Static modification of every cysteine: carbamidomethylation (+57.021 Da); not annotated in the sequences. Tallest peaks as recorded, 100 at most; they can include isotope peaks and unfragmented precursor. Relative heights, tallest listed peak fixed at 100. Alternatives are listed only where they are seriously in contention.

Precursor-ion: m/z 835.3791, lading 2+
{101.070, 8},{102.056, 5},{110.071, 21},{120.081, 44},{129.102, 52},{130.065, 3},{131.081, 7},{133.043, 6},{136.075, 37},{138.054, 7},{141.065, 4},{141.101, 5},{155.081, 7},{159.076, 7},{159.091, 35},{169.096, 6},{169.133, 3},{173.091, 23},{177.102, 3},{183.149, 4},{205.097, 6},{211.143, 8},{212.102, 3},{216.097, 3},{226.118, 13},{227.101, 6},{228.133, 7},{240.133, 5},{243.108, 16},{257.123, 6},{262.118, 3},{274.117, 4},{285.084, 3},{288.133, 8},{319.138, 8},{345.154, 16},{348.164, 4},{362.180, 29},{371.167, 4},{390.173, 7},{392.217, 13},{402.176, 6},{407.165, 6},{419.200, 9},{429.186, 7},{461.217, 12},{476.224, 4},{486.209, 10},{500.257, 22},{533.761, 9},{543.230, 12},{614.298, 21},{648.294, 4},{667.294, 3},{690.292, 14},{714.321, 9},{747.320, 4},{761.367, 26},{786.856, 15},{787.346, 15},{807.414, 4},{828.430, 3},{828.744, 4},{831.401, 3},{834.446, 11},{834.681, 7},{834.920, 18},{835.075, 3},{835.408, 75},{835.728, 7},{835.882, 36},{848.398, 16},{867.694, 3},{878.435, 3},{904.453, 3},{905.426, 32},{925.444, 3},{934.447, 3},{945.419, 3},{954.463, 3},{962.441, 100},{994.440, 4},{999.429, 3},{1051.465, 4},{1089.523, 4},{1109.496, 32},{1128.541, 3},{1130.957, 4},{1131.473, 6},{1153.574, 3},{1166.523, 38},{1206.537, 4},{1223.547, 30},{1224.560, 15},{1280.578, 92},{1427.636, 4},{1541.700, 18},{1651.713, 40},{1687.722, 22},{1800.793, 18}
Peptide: GAGGFGGGFGGSFNGRGGPG, very high
Formula: C72H100N24O23
Calculated mass: 1668.7393 Da
Precursor mass error: +2.6 ppm
Explained intensity: 49%
Backbone bonds with an ion: 13 of 19
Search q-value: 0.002
Protein: Keratin, type II cytoskeletal 4 (Krt4, P07744)
Stretches of unproven order: G1-A2, G15-G18, P19-G20
Ions assigned:
962.441  y11
1280.578  y15
120.081  imm F
1166.523  y13
905.426  y10
1109.496  y12
1223.547  y14
362.180  a5
761.367  y8
173.091  y2
500.257  y6
614.298  y7
1541.700  y18
243.108  b4
848.398  y9
1224.560  y14 13C
690.292  b9-H2O
543.230  b8-H2O
486.209  b7-H2O
714.321  y16^2
319.138  internal FNG
101.070  a2
390.173  b5
429.186  b6-H2O
155.081  y2-H2O
205.097  internal GF
1206.537  y14-NH3
747.320  b10-H2O
1427.636  y16
262.118  internal FN
212.102  y3-H2O
177.102  internal GF-CO
945.419  y11-NH3

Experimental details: Organism(s): Mus musculus. The sample: extract: 80% acetonitrile supernatant, HLB solid phase extraction, reduced and alkylated peptides. A protease was not used on the sample before the peptides were measured. The instrument was Q Exactive.